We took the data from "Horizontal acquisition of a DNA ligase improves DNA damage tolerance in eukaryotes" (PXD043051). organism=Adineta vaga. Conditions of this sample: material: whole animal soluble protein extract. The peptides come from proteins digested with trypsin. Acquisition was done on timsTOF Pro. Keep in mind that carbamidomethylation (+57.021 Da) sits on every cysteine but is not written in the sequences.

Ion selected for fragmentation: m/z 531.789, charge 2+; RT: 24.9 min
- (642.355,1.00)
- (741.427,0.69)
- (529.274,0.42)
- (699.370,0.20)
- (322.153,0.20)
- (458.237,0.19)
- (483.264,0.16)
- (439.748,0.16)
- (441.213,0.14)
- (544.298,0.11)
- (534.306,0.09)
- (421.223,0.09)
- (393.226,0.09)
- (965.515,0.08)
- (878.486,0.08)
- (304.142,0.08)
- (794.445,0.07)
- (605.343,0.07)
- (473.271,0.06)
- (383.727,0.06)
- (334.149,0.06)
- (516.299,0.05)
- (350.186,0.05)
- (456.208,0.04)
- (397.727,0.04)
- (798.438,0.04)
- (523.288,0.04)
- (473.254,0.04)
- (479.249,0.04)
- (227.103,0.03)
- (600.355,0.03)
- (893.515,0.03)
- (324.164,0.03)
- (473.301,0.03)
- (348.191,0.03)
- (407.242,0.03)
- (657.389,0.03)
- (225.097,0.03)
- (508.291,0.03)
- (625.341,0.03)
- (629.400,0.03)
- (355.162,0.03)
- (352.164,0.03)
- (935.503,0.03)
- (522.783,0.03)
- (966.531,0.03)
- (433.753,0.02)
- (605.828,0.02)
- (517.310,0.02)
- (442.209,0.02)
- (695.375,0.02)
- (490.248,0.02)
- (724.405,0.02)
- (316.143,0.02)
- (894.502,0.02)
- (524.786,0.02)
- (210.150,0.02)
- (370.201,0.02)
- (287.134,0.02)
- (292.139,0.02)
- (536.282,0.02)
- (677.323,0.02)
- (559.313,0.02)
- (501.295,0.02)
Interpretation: PSHVLAPGER 99%
Formula: C46H75N15O14; Monoisotopic mass: 1061.5618 Da; Cleavages seen: 6 of 9; Neutral mass: 1061.563 Da; Order not fixed by the main ion series: P7-R10
Annotated peaks:
458.237 → y_4
529.274 → y_5
642.355 → y_6
741.427 → y_7
878.486 → y_8
439.748 → y_8^2+
965.515 → y_9
483.264 → y_9^2+
322.153 → b_3
421.223 → b_4
534.306 → b_5
605.343 → b_6
287.134 → y_2-NH3
441.213 → y_4-NH3
724.405 → y_7-NH3
304.142 → b_3-H2O
516.299 → b_5-H2O
393.226 → a_4
522.783 → parent-H2O^2+
225.097 → int. SH
355.162 → int. APGE